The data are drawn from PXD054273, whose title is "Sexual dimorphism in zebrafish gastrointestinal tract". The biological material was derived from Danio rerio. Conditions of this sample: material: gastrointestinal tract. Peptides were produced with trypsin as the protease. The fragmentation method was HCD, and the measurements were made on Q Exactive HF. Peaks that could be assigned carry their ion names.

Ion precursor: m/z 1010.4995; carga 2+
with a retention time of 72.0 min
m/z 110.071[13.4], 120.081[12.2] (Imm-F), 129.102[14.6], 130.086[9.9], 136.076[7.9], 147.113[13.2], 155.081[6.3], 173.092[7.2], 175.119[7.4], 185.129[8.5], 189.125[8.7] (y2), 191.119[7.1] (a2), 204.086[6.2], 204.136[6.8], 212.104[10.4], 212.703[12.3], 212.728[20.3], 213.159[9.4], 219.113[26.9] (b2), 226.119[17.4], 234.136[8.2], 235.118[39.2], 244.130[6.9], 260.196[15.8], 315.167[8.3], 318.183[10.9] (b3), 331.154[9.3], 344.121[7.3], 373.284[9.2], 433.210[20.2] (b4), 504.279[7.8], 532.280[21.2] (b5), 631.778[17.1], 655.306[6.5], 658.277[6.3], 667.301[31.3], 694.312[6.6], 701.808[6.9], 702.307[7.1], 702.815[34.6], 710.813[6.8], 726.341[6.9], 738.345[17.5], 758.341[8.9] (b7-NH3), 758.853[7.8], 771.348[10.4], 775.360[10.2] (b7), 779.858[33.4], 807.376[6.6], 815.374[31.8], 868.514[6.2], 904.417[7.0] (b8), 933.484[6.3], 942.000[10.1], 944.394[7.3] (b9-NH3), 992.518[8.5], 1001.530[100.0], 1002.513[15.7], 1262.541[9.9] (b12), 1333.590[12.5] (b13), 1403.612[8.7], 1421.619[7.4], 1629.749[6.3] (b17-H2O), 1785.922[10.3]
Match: AFVDVNEEGTEAAAATAAIVA
Estimated confidence: 0.90
Competing matches: none in contention
Modified residues: none; Monoisotopic mass: 2018.9797 Da; Matched intensity: 20%; Bond coverage: 9 of 20; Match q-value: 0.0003; Protein: Leukocyte elastase inhibitor isoform X1 (serpinb1, A0AC58I2K6); Residues: 323-343; Protein's organism: Danio rerio; Observed mass: 2018.984 Da; Termini: one end was not made by the enzyme